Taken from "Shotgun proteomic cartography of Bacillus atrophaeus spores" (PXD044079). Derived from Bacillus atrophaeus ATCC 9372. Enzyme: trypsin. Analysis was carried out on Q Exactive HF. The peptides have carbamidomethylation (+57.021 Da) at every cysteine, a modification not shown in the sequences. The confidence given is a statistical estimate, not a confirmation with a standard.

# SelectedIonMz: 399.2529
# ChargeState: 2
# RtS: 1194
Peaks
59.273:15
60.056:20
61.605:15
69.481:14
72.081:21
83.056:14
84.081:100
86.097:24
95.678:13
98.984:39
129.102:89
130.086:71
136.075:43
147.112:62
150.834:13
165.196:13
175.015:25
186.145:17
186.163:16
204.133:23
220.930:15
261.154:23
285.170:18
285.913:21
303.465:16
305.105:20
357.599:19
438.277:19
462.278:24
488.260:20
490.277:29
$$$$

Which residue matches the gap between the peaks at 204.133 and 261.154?
The step is 57.021; glycine (G) has residue mass 57.021 and matches it.

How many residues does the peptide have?
Its length is 8 residues.

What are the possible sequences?
RIPAVGGK (confidence 99%)

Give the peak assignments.
84.08: Imm-K-NH3; 129.10: y1-H2O; 130.09: y1-NH3; 147.11: y1; 86.10: Imm-L/I; 204.13: y2; 261.15: y3; 72.08: Imm-V; 438.28: b4

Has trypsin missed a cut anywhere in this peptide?
After R1; 1 in total.

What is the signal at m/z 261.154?
m/z 261.154 corresponds to y3, i.e. the last 3 residues (GGK), charge 1+.

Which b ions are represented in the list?
b4.

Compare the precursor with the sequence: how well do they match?
The theoretical value, m/z 399.2532, yields a relative error of -0.8 ppm.